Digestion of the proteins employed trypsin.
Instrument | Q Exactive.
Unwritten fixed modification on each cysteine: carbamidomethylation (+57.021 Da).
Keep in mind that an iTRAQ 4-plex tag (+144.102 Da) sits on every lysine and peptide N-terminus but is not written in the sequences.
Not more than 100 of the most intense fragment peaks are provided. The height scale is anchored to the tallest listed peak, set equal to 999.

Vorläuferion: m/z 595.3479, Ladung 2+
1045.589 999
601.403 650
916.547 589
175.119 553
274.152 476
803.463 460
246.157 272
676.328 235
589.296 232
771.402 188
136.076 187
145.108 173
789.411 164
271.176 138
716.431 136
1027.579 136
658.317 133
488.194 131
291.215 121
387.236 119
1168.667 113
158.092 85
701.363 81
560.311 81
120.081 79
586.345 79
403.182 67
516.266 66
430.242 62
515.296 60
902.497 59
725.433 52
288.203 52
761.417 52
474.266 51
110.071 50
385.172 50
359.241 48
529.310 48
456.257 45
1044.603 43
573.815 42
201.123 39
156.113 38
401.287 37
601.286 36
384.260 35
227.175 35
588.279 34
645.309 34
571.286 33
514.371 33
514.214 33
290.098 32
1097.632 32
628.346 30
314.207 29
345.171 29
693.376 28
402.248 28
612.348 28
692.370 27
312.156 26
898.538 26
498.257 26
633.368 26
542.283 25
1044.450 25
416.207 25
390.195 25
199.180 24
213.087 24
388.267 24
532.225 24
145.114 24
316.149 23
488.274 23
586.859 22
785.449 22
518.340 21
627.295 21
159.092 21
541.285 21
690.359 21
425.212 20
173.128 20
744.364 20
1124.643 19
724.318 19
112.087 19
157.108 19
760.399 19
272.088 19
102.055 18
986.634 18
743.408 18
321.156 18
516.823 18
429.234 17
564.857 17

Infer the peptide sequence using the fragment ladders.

The neutral mass is 1188.681 Da for the 2+ precursor at m/z 595.3479.

y ions in order from the C-terminus, measured from water plus a proton (19.018):
y1 175.119: +156.101 = R
y2 288.203: +113.084 = L/I
y3 401.287: +113.084 = L/I
y4 514.371: +113.084 = L/I
y5 601.403: +87.032 = S
y6 716.431: +115.028 = D
y7 803.463: +87.032 = S
y8 916.547: +113.084 = L/I
Gap between the last y ion and the whole peptide (MH+): 273.14 = E with the terminal +144.10

b series, read from the N-terminus, beginning at a proton (1.007):
b1 274.152: +273.145 = E with the terminal +144.10
b2 387.236: +113.084 = L/I
b3 474.266: +87.030 = S
b4 589.296: +115.030 = D
b5 676.328: +87.032 = S
b6 789.411: +113.083 = L/I
b7 902.497: +113.086 = L/I
Going from the last b ion to the whole peptide (MH+ minus water): 269.18 = possibly L/I + R (order not shown)

EISDSLILR matches; calculated mass 1188.684 Da. Note that the steps do not separate L from I.

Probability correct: 0.99
Assigned peaks: 102.055 (imm(E)); 112.087 (imm(R-17)); 145.108 (tag ion); 157.108 (y1-18); 158.092 (y1-17); 173.128 (int IS-28); 175.119 (y1); 199.180 (int LI-28); 201.123 (int IS); 227.175 (int LI); 246.157 (a1); 271.176 (y2-17); 272.088 (int SDS-18); 274.152 (b1); 288.203 (y2); 290.098 (int SDS); 314.207 (int SLI); 316.149 (int ISD); 359.241 (a2); 384.260 (y3-17); 387.236 (b2); 401.287 (y3); 403.182 (int ISDS); 429.234 (int DSLI); 456.257 (b3-18); 474.266 (b3); 514.371 (y4); 571.286 (b4-18); 586.345 (precursor-18(2+)); 589.296 (b4); 601.403 (y5); 658.317 (b5-18); 676.328 (b5); 716.431 (y6); 761.417 (a6); 771.402 (b6-18); 785.449 (y7-18); 789.411 (b6); 803.463 (y7); 898.538 (y8-18); 902.497 (b7); 916.547 (y8)